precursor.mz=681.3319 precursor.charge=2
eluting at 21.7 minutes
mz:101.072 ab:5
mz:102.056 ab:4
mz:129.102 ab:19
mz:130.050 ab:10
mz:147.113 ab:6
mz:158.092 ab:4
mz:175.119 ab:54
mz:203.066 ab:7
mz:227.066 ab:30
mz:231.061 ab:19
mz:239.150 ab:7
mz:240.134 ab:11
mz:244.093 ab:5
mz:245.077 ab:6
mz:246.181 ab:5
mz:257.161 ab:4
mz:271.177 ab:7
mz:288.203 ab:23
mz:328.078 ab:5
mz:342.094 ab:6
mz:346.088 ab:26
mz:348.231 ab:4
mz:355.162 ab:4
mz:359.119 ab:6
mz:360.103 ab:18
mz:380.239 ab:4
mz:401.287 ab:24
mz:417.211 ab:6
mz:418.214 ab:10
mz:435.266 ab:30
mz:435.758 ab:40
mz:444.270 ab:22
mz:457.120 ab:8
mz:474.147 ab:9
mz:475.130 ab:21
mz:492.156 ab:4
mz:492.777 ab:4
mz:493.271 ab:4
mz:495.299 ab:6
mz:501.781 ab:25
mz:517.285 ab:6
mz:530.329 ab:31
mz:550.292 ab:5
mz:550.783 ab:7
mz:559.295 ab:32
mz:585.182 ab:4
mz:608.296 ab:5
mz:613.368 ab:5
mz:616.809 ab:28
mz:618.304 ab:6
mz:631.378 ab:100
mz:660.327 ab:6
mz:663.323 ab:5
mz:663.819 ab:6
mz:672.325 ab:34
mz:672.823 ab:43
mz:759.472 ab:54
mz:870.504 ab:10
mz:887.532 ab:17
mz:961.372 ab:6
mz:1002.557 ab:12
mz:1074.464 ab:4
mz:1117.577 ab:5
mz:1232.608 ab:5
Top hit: [Acetyl]-SDDDQKTEIIR
Posterior probability: 0.99
Close rivals: n/a
Formula: C55H92N16O24
Calculated monoisotopic mass: 1360.6470 Da
Mass error: +1.6 ppm
Organism: Psylliodes chrysocephalus
Measured neutral mass: 1360.649 Da
Residues whose order the peaks leave open: none
Fragment matches:
ion	m/z
immonium Q	101.072
a1	102.056
b1	130.050
y1-NH3	158.092
y1	175.119
int DD-CO	203.066
b2-H2O	227.066
int DD	231.061
int DQ	244.093
b2	245.077
int QK	257.161
y2-NH3	271.177
y2	288.203
b3-H2O	342.094
int DDD	346.088
int DDQ	359.119
b3	360.103
y6 2+	380.239
y3	401.287
y7-H2O 2+	435.266
y7-NH3 2+	435.758
y7 2+	444.270
b4-H2O	457.120
int DDDQ	474.147
b4	475.130
y8-H2O 2+	492.777
y8-NH3 2+	493.271
y8 2+	501.781
y4	530.329
y9-H2O 2+	550.292
y9-NH3 2+	550.783
y9 2+	559.295
b5-H2O	585.182
y10-NH3 2+	608.296
y5-H2O	613.368
y10 2+	616.809
y5	631.378
precursor-H2O 2+	672.325
precursor-NH3 2+	672.823
y6	759.472
y7-NH3	870.504
y7	887.532
b8	961.372
y8	1002.557
b9	1074.464
y9	1117.577
y10	1232.608

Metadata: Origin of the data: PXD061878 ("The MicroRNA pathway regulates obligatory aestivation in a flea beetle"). Source organism: Psylliodes chrysocephalus. Cleavage enzyme: trypsin. Peptides were fragmented with HCD and the spectra were recorded on Q Exactive.